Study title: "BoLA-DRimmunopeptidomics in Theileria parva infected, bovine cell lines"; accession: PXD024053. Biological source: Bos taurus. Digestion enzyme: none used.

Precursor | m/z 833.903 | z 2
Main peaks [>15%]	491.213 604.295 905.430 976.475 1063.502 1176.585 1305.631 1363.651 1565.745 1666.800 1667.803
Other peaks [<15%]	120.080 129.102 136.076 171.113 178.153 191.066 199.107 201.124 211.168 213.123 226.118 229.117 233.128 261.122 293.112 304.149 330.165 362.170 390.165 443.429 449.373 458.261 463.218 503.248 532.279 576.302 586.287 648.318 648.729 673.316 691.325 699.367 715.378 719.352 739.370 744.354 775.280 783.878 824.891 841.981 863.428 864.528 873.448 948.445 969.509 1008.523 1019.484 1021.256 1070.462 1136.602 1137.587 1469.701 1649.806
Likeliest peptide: TPYEISAWAKTDLGD (prob. 99%)
PTMs: none; Theoretical neutral mass: 1665.7886 Da; Cleavages seen: 11 of 14; Source protein: Sortilin-related receptor (SORL1, A0AAA9TD06); Location: 1840-1854; Organism: Bos taurus; Precursor neutral mass: 1665.791 Da
Annotated peaks: 1667.803 is parent 13C; 1666.800 is parent; 1063.502 is y10; 1176.585 is y11; 1363.651 is b12; 491.213 is b4; 905.430 is y8; 1565.745 is y14; 976.475 is y9; 1305.631 is y12; 604.295 is b5; 719.352 is y7; 648.318 is y6; 362.170 is b3; 136.076 is immonium Y; 390.165 is internal-PYE; 199.107 is b2; 171.113 is a2; 576.302 is a5; 744.354 is b7-H2O; 1019.484 is b9; 304.149 is y3; 293.112 is internal-YE; 948.445 is b8; 824.891 is parent-H2O^2; 586.287 is b5-H2O; 691.325 is b6; 463.218 is a4; 191.066 is y2; 261.122 is internal-PY; 673.316 is b6-H2O; 330.165 is internal-EIS; 458.261 is internal-KTDL; 503.248 is internal-PYEI; 233.128 is internal-PY-CO; 229.117 is internal-DL; 201.124 is internal-IS